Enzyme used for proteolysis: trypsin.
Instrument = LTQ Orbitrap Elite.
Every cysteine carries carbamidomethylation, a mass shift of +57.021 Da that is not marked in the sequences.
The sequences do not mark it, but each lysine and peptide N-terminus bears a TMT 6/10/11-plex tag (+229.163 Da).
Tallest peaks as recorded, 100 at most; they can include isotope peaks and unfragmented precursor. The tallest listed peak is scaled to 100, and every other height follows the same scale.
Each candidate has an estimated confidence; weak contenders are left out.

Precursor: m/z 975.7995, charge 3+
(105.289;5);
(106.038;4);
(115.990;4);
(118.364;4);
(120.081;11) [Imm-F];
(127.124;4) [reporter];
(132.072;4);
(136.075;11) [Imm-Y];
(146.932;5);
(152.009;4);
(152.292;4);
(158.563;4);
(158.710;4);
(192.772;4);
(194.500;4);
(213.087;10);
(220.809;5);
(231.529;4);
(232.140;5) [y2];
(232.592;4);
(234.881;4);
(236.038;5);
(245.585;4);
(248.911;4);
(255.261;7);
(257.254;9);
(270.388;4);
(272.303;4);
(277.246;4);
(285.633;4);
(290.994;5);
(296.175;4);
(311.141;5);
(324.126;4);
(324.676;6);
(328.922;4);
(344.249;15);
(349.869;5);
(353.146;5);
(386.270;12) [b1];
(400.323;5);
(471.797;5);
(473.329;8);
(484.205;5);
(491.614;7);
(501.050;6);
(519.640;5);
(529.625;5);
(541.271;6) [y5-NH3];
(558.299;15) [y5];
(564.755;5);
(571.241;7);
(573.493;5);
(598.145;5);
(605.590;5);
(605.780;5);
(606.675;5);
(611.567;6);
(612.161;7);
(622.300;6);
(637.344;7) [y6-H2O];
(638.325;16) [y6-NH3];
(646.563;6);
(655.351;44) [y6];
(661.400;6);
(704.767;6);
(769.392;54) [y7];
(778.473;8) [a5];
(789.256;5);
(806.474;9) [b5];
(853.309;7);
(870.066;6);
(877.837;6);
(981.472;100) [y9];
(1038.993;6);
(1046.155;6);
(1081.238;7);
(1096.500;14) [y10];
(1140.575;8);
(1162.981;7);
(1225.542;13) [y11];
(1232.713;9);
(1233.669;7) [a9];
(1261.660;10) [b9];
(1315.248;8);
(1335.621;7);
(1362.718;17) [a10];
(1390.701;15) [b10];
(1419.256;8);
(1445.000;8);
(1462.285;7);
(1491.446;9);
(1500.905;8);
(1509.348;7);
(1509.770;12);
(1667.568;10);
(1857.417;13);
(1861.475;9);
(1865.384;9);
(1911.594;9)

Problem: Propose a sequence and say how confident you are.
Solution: RPPPEPTQEEFYEDPDNPPQTGR 0.99

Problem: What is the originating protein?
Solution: SAM domain-containing protein (MGAL_10B024937, A0A8B6DPV0), residues 309 to 331.

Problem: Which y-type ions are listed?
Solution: y2, y5, y6, y7, y9, y10 and y11.

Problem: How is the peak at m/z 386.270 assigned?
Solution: m/z 386.270 = b1; the first residue (R), charge 1+.